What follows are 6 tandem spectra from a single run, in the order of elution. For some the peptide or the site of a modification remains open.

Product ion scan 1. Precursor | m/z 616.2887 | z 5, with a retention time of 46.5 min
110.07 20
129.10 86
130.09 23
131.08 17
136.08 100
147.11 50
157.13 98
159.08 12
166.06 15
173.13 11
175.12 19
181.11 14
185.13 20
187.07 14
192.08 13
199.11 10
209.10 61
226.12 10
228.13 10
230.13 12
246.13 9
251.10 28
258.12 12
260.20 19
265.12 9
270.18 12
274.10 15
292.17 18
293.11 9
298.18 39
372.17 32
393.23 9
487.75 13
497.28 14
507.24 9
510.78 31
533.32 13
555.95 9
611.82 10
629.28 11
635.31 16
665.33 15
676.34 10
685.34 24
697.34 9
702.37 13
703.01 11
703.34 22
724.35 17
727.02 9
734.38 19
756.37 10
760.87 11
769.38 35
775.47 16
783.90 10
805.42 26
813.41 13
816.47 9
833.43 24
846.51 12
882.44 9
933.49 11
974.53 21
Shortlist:
1. AIAHYEQSADYYKGEESN(+0.98)SSANKC(+57.02)LLK [0.65]
2. AIAHYEQSADYYKGEESNSSAN(+0.98)KC(+57.02)LLK [0.15]
3. AIAHYEQ(+0.98)SADYYKGEESNSSANKC(+57.02)LLK [0.05]
Fragment ions, assuming the first: immonium H = 110.07, y_1-H2O = 129.10, y_1-NH3 = 130.09, immonium Y = 136.08, y_1 = 147.11, a_2 = 157.13, b_2 = 185.13, y_2 = 260.20, int(SAD) = 274.10, int(AHY) = 372.17, b_4 = 393.23, y_9++ = 510.78, y_4 = 533.32, y_15+++ = 555.95, y_11++ = 611.82

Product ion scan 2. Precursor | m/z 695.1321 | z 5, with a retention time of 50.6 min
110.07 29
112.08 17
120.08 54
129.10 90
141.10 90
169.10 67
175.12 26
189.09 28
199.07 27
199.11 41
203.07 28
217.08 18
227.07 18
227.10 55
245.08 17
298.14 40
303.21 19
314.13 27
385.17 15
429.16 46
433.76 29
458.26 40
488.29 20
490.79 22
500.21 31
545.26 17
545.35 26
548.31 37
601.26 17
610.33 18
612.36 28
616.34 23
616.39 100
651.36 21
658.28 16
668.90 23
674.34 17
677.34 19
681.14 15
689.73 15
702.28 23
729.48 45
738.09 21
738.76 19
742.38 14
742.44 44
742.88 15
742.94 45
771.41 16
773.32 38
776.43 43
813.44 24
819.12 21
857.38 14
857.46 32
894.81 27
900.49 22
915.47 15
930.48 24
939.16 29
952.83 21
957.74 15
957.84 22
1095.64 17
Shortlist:
1. APESDTGDEDQDQERDTVFLKDNHLAIERK [0.90]
Fragment ions: immonium H = 110.07, immonium F = 120.08, a_2 = 141.10, b_2 = 169.10, b_3 = 298.14, y_2 = 303.21, b_4 = 385.17, y_7++ = 433.76, y_8++ = 490.79, b_5 = 500.21, y_4 = 545.35, y_9++ = 548.31, b_6 = 601.26, y_10++ = 612.36, y_5 = 616.39, b_7 = 658.28, y_11++ = 668.90, y_6 = 729.48, y_18+++ = 738.09, y_12++ = 742.44, y_12++ isotope = 742.94, b_8 = 773.32, y_19+++ = 776.43, y_20+++ = 819.12, y_21+++ = 857.46

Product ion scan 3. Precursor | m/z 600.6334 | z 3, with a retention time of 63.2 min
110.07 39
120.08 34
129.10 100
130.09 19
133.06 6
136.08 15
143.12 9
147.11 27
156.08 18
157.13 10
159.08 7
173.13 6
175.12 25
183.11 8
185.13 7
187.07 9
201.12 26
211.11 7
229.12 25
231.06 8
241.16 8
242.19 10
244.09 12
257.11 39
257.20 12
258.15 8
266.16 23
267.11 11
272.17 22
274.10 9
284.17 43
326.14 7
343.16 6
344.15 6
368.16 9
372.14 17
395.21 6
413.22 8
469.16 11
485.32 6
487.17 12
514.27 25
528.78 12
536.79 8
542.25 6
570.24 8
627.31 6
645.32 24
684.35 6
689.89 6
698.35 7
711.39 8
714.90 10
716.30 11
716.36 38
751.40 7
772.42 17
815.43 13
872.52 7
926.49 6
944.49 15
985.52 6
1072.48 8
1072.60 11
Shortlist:
1. ELDELKKEVAMDDHK [0.90]
Fragment ions: immonium H = 110.07, y_1-H2O = 129.10, y_1-NH3 = 130.09, y_1 = 147.11, y_2-H2O = 266.16, y_2 = 284.17, y_6 = 716.30, b_8 = 985.52

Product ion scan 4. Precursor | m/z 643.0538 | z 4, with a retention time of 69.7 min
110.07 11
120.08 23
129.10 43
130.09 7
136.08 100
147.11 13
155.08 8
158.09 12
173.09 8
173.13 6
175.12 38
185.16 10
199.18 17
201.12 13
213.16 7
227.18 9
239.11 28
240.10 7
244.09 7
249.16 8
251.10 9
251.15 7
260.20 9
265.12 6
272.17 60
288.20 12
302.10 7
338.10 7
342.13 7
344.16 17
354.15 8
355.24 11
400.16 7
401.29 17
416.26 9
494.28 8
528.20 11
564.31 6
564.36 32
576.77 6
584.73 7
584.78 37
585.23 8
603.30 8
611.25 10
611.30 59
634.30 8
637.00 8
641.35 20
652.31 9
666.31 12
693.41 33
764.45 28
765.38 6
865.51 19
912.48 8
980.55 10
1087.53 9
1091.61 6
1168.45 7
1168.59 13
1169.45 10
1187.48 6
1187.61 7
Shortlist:
1. KIDHFPEDADYEQDTAEYLLR at M+1 [0.90]
Fragment ions: immonium H = 110.07, immonium F = 120.08, immonium Y = 136.08, y_1-NH3 = 158.09, y_1 = 175.12, y_2 = 288.20, int(DAD) = 302.10, int(PED) = 342.13, int(DHF) = 400.16, y_3 = 401.29, b_4 = 494.28, int(PEDAD) = 528.20, y_4 = 564.36, b_10++ = 584.78, b_5 = 641.35, b_11++ = 666.31, y_5 = 693.41, y_6 = 764.45

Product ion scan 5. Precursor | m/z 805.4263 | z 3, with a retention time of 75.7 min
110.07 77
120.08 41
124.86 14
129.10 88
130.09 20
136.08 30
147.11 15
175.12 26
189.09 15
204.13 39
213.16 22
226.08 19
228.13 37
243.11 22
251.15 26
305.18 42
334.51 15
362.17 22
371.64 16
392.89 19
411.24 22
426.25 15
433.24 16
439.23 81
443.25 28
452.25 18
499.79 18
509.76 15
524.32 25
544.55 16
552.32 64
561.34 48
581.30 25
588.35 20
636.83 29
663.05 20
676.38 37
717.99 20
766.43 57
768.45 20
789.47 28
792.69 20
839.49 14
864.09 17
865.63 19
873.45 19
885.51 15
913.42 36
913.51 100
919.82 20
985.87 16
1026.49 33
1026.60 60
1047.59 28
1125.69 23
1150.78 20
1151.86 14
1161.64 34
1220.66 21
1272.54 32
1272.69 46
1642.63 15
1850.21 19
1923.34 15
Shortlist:
1. TSLHIVDFLVQNSGNLDKQTGK [0.90]
Fragment ions: immonium H = 110.07, immonium F = 120.08, y_1-H2O = 129.10, y_1-NH3 = 130.09, y_1 = 147.11, b_2 = 189.09, y_2 = 204.13, y_3 = 305.18, int(VDF) = 362.17, a_4 = 411.24, y_4 = 433.24, b_4 = 439.23, y_8-H2O++ = 443.25, y_8++ = 452.25, a_5 = 524.32, b_5 = 552.32, y_5 = 561.34, y_11++ = 581.30, y_16-H2O++ = 873.45

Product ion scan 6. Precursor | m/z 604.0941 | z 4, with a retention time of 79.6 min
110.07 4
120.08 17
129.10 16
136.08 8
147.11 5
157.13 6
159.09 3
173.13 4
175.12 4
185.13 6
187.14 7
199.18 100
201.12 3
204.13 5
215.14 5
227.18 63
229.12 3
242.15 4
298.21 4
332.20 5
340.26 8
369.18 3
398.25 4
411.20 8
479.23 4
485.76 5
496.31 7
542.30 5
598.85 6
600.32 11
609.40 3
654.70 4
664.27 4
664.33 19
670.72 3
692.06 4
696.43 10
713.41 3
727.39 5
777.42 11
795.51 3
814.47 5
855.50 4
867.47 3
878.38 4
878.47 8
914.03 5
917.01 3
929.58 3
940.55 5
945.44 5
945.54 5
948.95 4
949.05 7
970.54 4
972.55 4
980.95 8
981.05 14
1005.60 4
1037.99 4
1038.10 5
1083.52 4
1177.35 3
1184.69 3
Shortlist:
1. LLLLAGVDRLDKDLTIGQM(+15.99)QGK [0.90]
Fragment ions: y_1-H2O = 129.10, y_1 = 147.11, a_2 = 199.18, y_2 = 204.13, b_2 = 227.18, int(LAG) = 242.15, int(LLA) = 298.21, y_3 = 332.20, b_3 = 340.26, y_4 = 479.23, y_6 = 664.33, b_8 = 795.51

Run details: The sample comes from Homo sapiens. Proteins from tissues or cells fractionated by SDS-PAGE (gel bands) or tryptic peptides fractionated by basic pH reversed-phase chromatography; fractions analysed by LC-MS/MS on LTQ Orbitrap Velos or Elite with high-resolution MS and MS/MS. The sample: clinical group: histologically normal; time: adult; material: frontal cortex; extract: basic reversed-phase peptide fractionation; method: basic reversed-phase fractionation, LTQ Orbitrap Elite; fraction: 24. Proteins were cut into peptides with trypsin. MS2 fragmentation method: HCD.